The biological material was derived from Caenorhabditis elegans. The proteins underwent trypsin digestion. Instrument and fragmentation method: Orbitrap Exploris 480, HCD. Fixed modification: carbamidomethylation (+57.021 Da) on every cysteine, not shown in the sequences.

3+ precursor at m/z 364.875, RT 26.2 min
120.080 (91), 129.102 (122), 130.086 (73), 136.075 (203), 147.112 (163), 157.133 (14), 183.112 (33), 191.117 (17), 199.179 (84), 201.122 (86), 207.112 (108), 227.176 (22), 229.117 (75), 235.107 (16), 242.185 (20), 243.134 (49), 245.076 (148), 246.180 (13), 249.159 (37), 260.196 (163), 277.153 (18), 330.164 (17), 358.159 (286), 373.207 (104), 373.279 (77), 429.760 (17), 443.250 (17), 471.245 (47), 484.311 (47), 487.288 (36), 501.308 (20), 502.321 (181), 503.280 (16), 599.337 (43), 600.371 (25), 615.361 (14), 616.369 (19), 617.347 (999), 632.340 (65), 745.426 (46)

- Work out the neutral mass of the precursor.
  1091.603 Da [(m/z − 1.00728) × 3].

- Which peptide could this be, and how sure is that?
  AYLIMKPEK (very high)

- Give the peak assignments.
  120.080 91 unassigned
129.102 122 y1-18
130.086 73 y1-17
136.075 203 Y immonium
147.112 163 y1
157.133 14 unassigned
183.112 33 unassigned
191.117 17 unassigned
199.179 84 unassigned
201.122 86 unassigned
207.112 108 a2
227.176 22 unassigned
229.117 75 unassigned
235.107 16 b2
242.185 20 unassigned
243.134 49 unassigned
245.076 148 unassigned
246.180 13 unassigned
249.159 37 unassigned
260.196 163 unassigned
277.153 18 unassigned
330.164 17 unassigned
358.159 286 unassigned
373.207 104 y3
373.279 77 unassigned
429.760 17 y7^2
443.250 17 unassigned
471.245 47 unassigned
484.311 47 unassigned
487.288 36 unassigned
501.308 20 y4
502.321 181 unassigned
503.280 16 unassigned
599.337 43 unassigned
600.371 25 unassigned
615.361 14 unassigned
616.369 19 unassigned
617.347 999 unassigned
632.340 65 y5
745.426 46 y6

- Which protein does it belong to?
  RSD-2 domain-containing protein (rsd-2, Q9XUE3), residues 761 to 769.

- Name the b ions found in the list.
  b2.

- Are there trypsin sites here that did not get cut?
  It has none.